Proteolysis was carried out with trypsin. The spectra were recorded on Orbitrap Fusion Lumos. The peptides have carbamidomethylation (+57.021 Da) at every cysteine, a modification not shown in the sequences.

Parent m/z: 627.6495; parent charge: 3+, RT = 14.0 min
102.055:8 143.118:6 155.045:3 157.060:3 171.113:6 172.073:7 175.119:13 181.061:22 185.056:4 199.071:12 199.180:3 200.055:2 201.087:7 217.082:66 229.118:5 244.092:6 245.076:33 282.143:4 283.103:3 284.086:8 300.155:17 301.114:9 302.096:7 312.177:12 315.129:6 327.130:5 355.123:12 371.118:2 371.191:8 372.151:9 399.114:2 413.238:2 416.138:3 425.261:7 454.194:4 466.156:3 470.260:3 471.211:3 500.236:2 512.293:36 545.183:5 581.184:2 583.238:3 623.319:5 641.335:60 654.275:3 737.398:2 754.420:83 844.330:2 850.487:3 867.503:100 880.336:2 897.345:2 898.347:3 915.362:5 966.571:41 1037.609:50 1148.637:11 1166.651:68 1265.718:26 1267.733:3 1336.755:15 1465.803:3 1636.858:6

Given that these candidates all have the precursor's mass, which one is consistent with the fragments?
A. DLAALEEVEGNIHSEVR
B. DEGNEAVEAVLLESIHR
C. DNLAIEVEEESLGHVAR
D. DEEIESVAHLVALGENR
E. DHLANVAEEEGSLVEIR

Final answer: B, DEGNEAVEAVLLESIHR.

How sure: confident, 99%
Peak assignments:
- 175.12: y1
- 312.18: y2
- 425.26: y3
- 512.29: y4
- 641.34: y5
- 754.42: y6
- 867.50: y7
- 966.57: y8
- 1037.61: y9
- 1166.65: y10
- 1265.72: y11
- 1336.76: y12
- 1465.80: y13
- 1636.86: y15
- 245.08: b2
- 302.10: b3
- 416.14: b4
- 545.18: b5
- 844.33: b8
- 915.36: b9
- 623.32: y5-H2O
- 737.40: y6-NH3
- 1148.64: y10-H2O
- 284.09: b3-H2O
- 399.11: b4-NH3
- 898.35: b9-NH3
- 217.08: a2
- 143.12: int(AV-CO)
- 171.11: int(AV)
- 172.07: int(GN)
- 201.09: int(EA)
- 229.12: int(VE)
- 244.09: int(NE)
- 282.14: int(EAV-H2O)
- 283.10: int(EGN-H2O)
- 300.16: int(EAV)
- 301.11: int(EGN)
- 315.13: int(NEA)
- 371.19: int(AVEA)
- 372.15: int(GNEA)
- 413.24: int(EAVL)
- 102.06: Imm-E